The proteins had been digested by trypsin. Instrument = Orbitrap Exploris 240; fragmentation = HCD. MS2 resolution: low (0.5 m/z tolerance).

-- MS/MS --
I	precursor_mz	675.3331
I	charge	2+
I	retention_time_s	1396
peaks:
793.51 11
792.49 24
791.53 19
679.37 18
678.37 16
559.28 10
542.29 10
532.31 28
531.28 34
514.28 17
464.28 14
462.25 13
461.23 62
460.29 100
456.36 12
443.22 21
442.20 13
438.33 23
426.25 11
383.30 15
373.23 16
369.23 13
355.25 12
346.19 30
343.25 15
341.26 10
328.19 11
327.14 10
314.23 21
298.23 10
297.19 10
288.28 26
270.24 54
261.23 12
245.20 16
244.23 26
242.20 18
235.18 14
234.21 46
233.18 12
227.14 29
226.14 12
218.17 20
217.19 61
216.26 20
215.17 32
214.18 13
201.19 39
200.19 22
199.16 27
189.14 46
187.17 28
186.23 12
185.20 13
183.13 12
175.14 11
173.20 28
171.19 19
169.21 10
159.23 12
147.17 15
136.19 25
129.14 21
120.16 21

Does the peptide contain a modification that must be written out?
The answer is no.

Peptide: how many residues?
Residue count: 12.

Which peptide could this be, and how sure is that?
SEENVLFAPESK
Confidence: confident, 99%

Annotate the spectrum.
460.29 -> y4; 217.19 -> b2; 189.14 -> a2; 234.21 -> y2; 531.28 -> y5; 346.19 -> b3; 199.16 -> b2-18; 443.22 -> b4-17 or y4-17; 129.14 -> y1-18; 120.16 -> F immonium; 791.53 -> y7; 514.28 -> y5-17; 678.37 -> y6; 147.17 -> y1; 442.20 -> b4-18; 328.19 -> b3-18; 559.28 -> b5; 542.29 -> b5-17